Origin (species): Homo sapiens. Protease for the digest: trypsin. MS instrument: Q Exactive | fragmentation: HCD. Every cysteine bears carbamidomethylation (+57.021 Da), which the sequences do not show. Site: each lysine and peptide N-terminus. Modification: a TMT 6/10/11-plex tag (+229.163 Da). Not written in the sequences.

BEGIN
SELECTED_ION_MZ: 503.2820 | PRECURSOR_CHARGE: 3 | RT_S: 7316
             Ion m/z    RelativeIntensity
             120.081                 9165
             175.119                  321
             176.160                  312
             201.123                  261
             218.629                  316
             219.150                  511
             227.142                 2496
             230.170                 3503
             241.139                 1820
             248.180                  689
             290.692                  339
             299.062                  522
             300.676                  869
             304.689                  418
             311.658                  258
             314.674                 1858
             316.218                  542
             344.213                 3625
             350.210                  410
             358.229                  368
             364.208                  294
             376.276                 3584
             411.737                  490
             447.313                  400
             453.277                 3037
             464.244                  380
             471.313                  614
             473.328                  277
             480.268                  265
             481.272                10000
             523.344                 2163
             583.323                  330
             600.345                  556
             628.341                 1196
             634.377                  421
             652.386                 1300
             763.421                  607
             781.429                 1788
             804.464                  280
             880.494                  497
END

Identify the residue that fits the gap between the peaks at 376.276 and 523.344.
Peak-to-peak difference 147.068; matches phenylalanine (F), residue mass 147.068.

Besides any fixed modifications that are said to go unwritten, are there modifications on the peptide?
No modifications to list.

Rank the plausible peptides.
#1 NHFVEEFK [confident]

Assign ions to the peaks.
m/z 376.276: y1
m/z 523.344: y2
m/z 652.386: y3
m/z 781.429: y4
m/z 880.494: y5
m/z 344.213: b1
m/z 481.272: b2
m/z 241.139: b2 2+
m/z 628.341: b3
m/z 314.674: b3 2+
m/z 364.208: b4 2+
m/z 634.377: y3-H2O
m/z 763.421: y4-H2O
m/z 464.244: b2-NH3
m/z 316.218: a1
m/z 453.277: a2
m/z 600.345: a3
m/z 120.081: immonium F
m/z 230.170: tag ion

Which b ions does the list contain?
b1, b2, b3 and b4.

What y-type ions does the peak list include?
y1, y2, y3, y4 and y5.

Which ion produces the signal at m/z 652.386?
The ion y3 accounts for m/z 652.386: the last 3 residues (EFK), charge 1+.